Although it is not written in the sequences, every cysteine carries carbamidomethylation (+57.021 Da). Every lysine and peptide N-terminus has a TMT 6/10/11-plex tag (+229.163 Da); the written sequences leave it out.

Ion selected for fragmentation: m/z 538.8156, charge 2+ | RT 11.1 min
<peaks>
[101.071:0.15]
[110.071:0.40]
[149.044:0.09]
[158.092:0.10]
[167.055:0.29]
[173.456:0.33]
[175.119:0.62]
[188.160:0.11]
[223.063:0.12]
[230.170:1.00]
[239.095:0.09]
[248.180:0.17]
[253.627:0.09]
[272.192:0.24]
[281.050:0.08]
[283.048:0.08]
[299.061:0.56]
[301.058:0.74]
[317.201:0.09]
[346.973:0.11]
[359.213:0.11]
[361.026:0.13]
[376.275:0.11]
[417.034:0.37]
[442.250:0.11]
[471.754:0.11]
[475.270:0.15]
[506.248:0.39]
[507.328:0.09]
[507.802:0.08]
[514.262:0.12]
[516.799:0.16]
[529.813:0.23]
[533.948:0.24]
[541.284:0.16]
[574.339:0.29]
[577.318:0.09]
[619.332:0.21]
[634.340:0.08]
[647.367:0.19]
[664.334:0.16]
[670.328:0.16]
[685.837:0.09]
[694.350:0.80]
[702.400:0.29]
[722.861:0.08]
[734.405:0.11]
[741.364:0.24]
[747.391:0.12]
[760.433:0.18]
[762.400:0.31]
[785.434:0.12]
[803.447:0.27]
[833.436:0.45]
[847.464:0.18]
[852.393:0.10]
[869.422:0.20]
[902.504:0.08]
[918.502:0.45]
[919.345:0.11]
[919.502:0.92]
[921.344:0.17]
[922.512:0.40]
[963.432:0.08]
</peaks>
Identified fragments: 175.119 is y(1) +R, 760.433 is y(7), 317.201 is b(1) +S, 475.270 is b(3) +AS, 574.339 is b(4) +V, 702.400 is b(5) +Q, 803.447 is b(6) +T, 902.504 is b(7) +V, 158.092 is y(1)-17, 785.434 is b(6)-18, 529.813 is prec-18^2, 101.071 is imm Q, 230.170 is intact tag
Top candidate: SASVQTVR
Confidence: very strong
Lower-ranked matches: none
Molecular formula: C42[13C]4H82N13[15N]O15
Theoretical neutral mass: 1075.6189 Da
Explained intensity: 24%
Bond coverage: 6 of 7
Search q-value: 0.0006
From protein: Rho GTPase-activating protein 8 (ARHGAP8, P85298)
Organism: Homo sapiens
Order taken from the database: A2-S3

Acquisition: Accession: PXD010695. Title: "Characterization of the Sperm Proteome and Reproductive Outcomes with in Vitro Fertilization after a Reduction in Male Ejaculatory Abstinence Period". Source organism: Homo sapiens. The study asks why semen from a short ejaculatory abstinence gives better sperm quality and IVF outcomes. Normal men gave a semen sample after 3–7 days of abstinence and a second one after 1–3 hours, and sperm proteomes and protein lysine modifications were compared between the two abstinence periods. Recorded for this sample: material: sperm from semen; clinical group: normal. Digestion was done with trypsin. How were the spectra acquired? On Orbitrap Fusion, using HCD.